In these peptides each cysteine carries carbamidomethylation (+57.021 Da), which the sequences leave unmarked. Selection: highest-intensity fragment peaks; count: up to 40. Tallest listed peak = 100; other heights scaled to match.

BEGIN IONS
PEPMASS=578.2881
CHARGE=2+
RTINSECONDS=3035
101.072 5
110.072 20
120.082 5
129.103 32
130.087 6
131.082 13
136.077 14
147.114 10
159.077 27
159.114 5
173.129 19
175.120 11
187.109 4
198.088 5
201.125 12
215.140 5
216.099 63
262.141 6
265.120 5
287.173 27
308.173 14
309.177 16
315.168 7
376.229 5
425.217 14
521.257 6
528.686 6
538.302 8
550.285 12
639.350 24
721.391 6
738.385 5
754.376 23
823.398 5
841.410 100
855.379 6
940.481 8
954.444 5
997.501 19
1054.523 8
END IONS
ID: TGGVSDTISYR
Estimated probability: 0.99
Lower-ranked matches: none close
Modified residues: none; Matched intensity: 71%; From protein: Allograft inflammatory factor 1-like (AIF1L, Q9BQI0); Taxon: Homo sapiens; Precursor neutral mass: 1154.562 Da
Fragment annotation:
175.12: y1
425.22: y3
538.30: y4
639.35: y5
754.38: y6
841.41: y7
940.48: y8
997.50: y9
1054.52: y10
159.08: b2
216.10: b3
315.17: b4
823.40: y7-H2O
198.09: b3-H2O
131.08: a2
287.17: a4
159.11: internal VS-CO
173.13: internal IS-CO
187.11: internal VS
201.13: internal IS
215.14: internal TI
136.08: Y immonium

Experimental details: The sample derives from Homo sapiens. Experimental condition: material: saliva; clinical group: healthy. Fragmentation was done with HCD.